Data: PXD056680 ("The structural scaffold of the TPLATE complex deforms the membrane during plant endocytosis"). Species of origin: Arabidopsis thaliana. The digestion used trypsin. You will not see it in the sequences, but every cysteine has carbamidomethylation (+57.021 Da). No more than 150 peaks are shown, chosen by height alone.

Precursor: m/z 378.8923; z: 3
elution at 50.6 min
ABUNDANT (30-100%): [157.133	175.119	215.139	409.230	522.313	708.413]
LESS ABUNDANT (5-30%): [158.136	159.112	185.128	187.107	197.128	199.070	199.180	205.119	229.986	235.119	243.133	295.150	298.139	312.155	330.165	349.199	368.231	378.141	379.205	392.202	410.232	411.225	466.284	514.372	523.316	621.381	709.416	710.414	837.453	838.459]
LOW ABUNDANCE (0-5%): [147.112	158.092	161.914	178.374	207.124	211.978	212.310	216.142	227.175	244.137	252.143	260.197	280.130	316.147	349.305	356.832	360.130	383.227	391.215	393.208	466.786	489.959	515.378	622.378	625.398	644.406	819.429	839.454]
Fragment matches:
ion	m/z
y1 +R	175.119
y3 +PH	409.230
y3 2+	205.119
y4 +L	522.313
y5 +V	621.381
y6 +S	708.413
y7 +E	837.453
b2 +AI	185.128
y1-NH3	158.092
y2-NH3	295.150
y3-NH3	392.202
a2	157.133
SV-CO internal	159.112
SV internal	187.107
IL-CO internal	199.180
PH-CO internal	207.124
LE-CO internal	215.139
IL internal	227.175
PH internal	235.119
LE internal	243.133
ESV-H2O internal	298.139
LES-H2O internal	312.155
ESV internal	316.147
LES internal	330.165
a2 isotope	158.136
LE-CO internal isotope	216.142
LE internal isotope	244.137
y3-NH3 isotope	393.208
y3 isotope	410.232
y4 isotope	523.316
y6 isotope	709.416
y6 2nd isotope	710.414
y7 isotope	838.459
Possible sequences:
  AILESVLPHR | 0.99
PTMs: none | Formula: C51H87N15O14 | Calculated monoisotopic mass: 1133.6557 Da | Intensity explained: 82% | Bond coverage: 7 of 9 | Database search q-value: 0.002 | Observed mass: 1133.655 Da | Stretches of unproven order: A1-I2, P8-H9